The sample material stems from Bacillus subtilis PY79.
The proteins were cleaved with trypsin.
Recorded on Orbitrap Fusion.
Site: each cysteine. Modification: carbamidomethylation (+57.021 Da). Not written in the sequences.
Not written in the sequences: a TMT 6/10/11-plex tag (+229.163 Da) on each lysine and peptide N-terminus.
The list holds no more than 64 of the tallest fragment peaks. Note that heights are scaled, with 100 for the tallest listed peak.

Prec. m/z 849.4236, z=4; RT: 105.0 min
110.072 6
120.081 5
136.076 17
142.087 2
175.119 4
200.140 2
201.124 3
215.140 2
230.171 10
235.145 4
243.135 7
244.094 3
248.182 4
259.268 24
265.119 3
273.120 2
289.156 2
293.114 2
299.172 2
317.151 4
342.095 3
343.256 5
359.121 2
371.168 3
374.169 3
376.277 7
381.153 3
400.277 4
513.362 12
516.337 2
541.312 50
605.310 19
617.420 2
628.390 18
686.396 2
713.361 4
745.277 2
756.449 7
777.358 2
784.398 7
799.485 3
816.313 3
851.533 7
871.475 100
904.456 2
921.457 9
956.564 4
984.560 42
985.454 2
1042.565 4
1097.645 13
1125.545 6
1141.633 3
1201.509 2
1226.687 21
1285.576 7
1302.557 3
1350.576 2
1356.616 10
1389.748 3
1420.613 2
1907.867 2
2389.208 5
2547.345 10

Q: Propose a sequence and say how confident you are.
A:
1. IGLDQDILEYVTSANIACGFHAGDPSVM[Oxidation]R | 0.99

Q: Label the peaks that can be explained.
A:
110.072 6 immonium H
120.081 5 immonium F
136.076 17 immonium Y
142.087 2 none
175.119 4 y1
200.140 2 none
201.124 3 internal VT
215.140 2 internal LE-CO
230.171 10 whole tag
235.145 4 none
243.135 7 internal LE
244.094 3 internal DQ
248.182 4 none
259.268 24 none
265.119 3 internal EY-CO
273.120 2 internal SAN
289.156 2 none
293.114 2 internal EY
299.172 2 internal ANI
317.151 4 none
342.095 3 none
343.256 5 b1
359.121 2 internal DQD
371.168 3 none
374.169 3 internal TSAN
376.277 7 none
381.153 3 internal HAGD
400.277 4 b2
513.362 12 b3
516.337 2 none
541.312 50 y5-CH4SO
605.310 19 y5
617.420 2 none
628.390 18 b4
686.396 2 none
713.361 4 y7-CH4SO
745.277 2 none
756.449 7 b5
777.358 2 y7
784.398 7 y8-CH4SO
799.485 3 none
816.313 3 none
851.533 7 none
871.475 100 b6
904.456 2 none
921.457 9 y9-CH4SO
956.564 4 a7
984.560 42 b7
985.454 2 y9
1042.565 4 none
1097.645 13 b8
1125.545 6 y11-CH4SO
1141.633 3 none
1201.509 2 none
1226.687 21 b9
1285.576 7 y12-CH4SO
1302.557 3 none
1350.576 2 none
1356.616 10 y13-CH4SO
1389.748 3 b10
1420.613 2 y13
1907.867 2 none
2389.208 5 none
2547.345 10 none

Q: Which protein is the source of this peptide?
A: 5-oxoprolinase subunit A (pxpA, P42963), residues 19 to 47.

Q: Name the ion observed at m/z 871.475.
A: m/z 871.475: b6, the first 6 residues (IGLDQD), charge 1+.